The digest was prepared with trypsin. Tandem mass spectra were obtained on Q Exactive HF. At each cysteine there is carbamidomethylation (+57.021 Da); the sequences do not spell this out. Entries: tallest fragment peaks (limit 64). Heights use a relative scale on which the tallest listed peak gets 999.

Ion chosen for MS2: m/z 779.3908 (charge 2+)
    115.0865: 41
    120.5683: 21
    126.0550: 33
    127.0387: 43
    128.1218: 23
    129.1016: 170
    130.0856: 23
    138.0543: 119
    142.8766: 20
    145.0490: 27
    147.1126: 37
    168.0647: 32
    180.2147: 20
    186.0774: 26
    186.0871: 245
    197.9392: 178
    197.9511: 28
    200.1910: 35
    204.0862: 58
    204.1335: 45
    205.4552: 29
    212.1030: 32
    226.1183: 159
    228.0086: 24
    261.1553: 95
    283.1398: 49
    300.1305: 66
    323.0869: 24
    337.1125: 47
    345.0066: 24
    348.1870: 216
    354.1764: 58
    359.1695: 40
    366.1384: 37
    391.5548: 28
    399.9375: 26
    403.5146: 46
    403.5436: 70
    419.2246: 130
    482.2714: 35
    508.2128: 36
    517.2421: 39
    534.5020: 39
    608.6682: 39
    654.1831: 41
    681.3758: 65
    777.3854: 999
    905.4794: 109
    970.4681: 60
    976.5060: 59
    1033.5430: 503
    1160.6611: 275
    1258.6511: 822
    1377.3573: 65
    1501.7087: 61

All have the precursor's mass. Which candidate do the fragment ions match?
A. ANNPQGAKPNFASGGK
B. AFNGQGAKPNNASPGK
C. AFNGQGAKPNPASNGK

ANNPQGAKPNFASGGK, labeled A. The number of matched b and y ions is 11 for A, 2 for B and 2 for C.

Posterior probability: 0.99
Fragment matches:
mz,ion
147.11,y1
204.13,y2
261.16,y3
348.19,y4
419.22,y5
777.39,y8
905.48,y9
1033.54,y11
1258.65,y13
186.09,b2
300.13,b3
129.10,y1-18
130.09,y1-17
508.21,b5-17
212.10,int NP
226.12,int PQ
283.14,int PQG
354.18,int PQGA
359.17,int PNF
482.27,int PQGAK
517.24,int PNFAS